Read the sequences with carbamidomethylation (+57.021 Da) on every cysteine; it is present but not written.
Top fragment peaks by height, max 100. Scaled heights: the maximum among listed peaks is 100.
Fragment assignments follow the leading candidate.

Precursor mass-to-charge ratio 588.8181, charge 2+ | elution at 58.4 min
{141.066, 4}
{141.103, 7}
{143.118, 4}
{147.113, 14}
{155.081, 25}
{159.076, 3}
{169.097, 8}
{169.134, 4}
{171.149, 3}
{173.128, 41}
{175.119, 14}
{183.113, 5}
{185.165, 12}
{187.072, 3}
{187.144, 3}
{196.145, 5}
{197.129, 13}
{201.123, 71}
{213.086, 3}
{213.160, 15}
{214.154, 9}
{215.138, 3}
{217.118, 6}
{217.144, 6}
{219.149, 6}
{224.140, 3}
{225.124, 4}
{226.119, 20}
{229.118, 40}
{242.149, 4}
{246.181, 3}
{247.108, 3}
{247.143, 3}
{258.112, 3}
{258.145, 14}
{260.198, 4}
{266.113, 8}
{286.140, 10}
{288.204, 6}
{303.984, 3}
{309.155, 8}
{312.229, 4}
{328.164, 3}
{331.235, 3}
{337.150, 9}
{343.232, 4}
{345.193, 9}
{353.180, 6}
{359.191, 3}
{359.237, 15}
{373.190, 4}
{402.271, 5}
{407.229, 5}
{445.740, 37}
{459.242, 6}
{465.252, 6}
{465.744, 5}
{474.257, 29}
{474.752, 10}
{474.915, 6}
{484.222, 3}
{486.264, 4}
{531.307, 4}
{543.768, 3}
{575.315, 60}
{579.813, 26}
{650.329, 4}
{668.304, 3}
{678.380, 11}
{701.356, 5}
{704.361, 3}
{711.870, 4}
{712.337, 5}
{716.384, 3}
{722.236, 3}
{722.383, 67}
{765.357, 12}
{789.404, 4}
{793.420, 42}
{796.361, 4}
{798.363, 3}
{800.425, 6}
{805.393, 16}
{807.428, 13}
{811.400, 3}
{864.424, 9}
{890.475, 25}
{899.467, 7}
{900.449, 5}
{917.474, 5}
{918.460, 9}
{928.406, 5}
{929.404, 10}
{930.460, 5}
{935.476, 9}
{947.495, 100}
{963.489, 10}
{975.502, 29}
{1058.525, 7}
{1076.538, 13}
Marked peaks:
147.113 y1 +K
260.198 y2 +I
331.235 y3 +A
402.271 y4 +A
531.307 y5 +E
678.380 y6 +F
807.428 y7 +E
935.476 y8 +Q
242.149 b2 +QL
789.404 y7-18
917.474 y8-18
918.460 y8-17
459.242 y8-18^2
224.140 b2-18
225.124 b2-17
353.180 b3-17
214.154 a2
579.813 prec-18^2
Proposed peptide: QLQEFEAAIK (0.90)
Calculated mass: 1175.6186 Da; Precursor mass error: +2.6 ppm; Share of listed intensity explained: 12%; Bonds covered: 8 of 9; Protein match: A-kinase anchoring protein 9 (AKAP9, A0A3Q1MK49); Protein positions: 346-355; Taxon: Bos taurus

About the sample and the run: The sample comes from Bos taurus. Sample details: material: testes parenchyma. The protein sample was treated with trypsin for digestion. Fragmentation by HCD; spectra measured on Q Exactive.